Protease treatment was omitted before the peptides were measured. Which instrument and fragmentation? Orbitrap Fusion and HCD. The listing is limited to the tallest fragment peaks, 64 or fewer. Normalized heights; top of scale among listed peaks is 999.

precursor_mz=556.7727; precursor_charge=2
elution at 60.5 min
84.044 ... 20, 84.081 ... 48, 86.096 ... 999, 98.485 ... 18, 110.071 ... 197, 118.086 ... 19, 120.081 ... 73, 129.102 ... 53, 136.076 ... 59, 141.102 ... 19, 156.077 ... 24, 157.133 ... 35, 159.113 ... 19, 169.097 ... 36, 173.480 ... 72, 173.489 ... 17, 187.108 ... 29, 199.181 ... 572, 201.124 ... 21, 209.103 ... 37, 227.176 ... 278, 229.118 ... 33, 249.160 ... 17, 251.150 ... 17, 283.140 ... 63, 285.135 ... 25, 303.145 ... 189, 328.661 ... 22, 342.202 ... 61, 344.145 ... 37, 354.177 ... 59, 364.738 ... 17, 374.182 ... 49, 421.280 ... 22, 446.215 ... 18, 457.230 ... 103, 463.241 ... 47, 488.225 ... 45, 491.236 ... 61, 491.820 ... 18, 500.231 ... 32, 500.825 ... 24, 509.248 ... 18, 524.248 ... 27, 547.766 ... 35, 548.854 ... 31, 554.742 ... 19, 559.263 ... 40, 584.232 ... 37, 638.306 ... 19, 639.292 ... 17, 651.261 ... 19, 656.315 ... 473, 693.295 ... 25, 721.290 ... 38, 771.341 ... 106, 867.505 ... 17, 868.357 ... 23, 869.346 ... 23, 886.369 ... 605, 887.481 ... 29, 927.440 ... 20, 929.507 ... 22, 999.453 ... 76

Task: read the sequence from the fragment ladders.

Precursor m/z = 556.7727, charge = 2+, neutral mass = 1111.531 Da.

Take water plus a proton (19.018) as the start and read the y series from the C-terminus:
y2 303.145: +284.127 = possibly F + H
y3 374.182: +71.037 = A
y4 488.225: +114.043 = N
y5 559.263: +71.038 = A
y6 656.315: +97.052 = P
y7 771.341: +115.026 = D
y8 886.369: +115.028 = D
y9 999.453: +113.084 = L/I
From the last y ion up to MH+: 113.09 = L/I

The b ladder begins at 1.007 (a proton) and is read from the N-terminus:
b2 227.176: +226.169 = maybe L/I + L/I
b3 342.202: +115.026 = D
b4 457.230: +115.028 = D

So far the sequence reads LLDDPANA<gap 284.127>, with masses in place of the unread parts. Any L could be I.

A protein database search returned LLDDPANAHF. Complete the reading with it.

- HF: calculated 284.127, observed 284.127
Total: 1111.530 Da calculated, 1111.531 Da from the precursor.

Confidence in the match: confident, 99%
Fragment annotation: 86.096 = immonium L/I, 110.071 = immonium H, 120.081 = immonium F, 141.102 = internal PA-28, 169.097 = internal PA, 199.181 = a2, 201.124 = internal LD-28, 209.103 = internal AH, 227.176 = b2, 229.118 = internal LD, 283.140 = internal PAN, 285.135 = y2-18, 303.145 = y2, 328.661 = y6^2, 342.202 = b3, 344.145 = internal LDD, 354.177 = internal PANA, 374.182 = y3, 457.230 = b4, 488.225 = y4, 491.236 = internal PANAH, 500.231 = y9^2, 547.766 = prec-18^2, 559.263 = y5, 639.292 = y6-17, 656.315 = y6, 771.341 = y7, 868.357 = y8-18, 869.346 = y8-17, 886.369 = y8, 999.453 = y9